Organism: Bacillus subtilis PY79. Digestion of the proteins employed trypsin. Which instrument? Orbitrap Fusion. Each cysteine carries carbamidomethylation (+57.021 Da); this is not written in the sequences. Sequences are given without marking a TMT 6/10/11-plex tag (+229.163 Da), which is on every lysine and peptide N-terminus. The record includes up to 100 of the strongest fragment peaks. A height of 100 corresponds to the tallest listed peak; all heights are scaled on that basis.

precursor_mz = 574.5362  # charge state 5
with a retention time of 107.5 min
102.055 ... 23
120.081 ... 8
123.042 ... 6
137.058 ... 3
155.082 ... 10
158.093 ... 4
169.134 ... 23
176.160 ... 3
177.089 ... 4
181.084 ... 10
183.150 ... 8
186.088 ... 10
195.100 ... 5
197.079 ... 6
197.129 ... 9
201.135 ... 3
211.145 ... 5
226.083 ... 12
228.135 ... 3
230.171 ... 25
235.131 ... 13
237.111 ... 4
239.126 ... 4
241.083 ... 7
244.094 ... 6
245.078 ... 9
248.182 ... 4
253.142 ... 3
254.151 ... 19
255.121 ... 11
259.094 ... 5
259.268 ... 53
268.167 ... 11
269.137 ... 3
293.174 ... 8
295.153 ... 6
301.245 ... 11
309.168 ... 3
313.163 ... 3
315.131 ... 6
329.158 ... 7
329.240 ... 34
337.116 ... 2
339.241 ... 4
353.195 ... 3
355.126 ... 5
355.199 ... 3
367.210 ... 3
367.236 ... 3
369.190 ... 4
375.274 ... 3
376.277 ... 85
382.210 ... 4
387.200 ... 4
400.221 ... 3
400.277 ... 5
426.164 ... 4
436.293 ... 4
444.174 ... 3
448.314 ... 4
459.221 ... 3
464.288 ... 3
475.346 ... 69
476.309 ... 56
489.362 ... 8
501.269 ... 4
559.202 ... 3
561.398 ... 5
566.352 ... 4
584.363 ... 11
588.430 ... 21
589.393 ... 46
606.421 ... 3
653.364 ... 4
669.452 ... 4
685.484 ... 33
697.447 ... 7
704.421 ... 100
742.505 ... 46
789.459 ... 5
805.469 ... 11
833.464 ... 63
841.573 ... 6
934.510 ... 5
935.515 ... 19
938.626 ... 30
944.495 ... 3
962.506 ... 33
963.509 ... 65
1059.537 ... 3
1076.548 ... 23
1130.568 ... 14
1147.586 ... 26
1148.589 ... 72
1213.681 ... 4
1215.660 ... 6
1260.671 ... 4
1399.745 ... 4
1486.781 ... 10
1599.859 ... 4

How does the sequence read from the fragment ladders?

With a charge of 5+, the precursor at m/z 574.5362 amounts to 2867.645 Da as a neutral molecule.

y fragments, read from the C-terminus, starting with one water and one proton (19.018):
y1 376.277: +357.259 = K(+229.16)
y2 475.346: +99.069 = V
y3 588.430: +113.084 = L/I
y4 685.484: +97.054 = P
y5 742.505: +57.021 = G
y6 841.573: +99.068 = V
y7 938.626: +97.053 = P
What is left from the last y ion to MH+: 1930.03 = residues left unassigned

b ladder, read from the N-terminal end, beginning with a proton (1.007):
b1 329.240: +328.233 = V with the terminal +229.16
b2 476.309: +147.069 = F
b3 589.393: +113.084 = L/I
b4 704.421: +115.028 = D
b5 833.464: +129.043 = E
b6 962.506: +129.042 = E
b7 1076.548: +114.042 = N
b8 1147.586: +71.038 = A
b9 1260.671: +113.085 = L/I

Given the precursor mass, the b ion at 1260.671 and the y ion at 938.626 break bonds that are 670.36 apart: residues left unassigned

So far the sequence reads VFLDEENAL<670.36>PVGPLVK, with masses in place of the unread parts. L is written for L/I.

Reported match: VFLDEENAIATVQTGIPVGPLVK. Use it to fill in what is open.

670.36 Da is ATVQTGI, whose residues add up to 670.365.
The peptide's calculated mass is 2867.641 Da.

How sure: 99%
Assignments:
704.421	b4
376.277	y1
475.346	y2
833.464	b5
476.309	b2
589.393	b3
742.505	y5
329.240	b1
685.484	y4
962.506	b6
938.626	y7
1147.586	b8
230.171	tag ion
1076.548	b7
169.134	PV-CO internal
102.055	imm(E)
588.430	y3
254.151	PVG internal
1130.568	b8-NH3
226.083	EN-H2O internal
805.469	a5
301.245	a1
268.167	GIP internal
186.088	NA internal
155.082	GP internal
245.078	DE internal
197.129	PV internal
183.150	IP-CO internal
120.081	imm(F)
241.083	EE-H2O internal
244.094	EN internal
315.131	ENA internal
841.573	y6
211.145	IP internal
561.398	a3
259.094	EE internal
934.510	a6
448.314	a2
1260.671	b9
158.093	NA-CO internal
464.288	PVGPL internal
367.236	GIPV internal
228.135	VQ internal
944.495	b6-H2O
444.174	EENA internal
400.221	ATVQ internal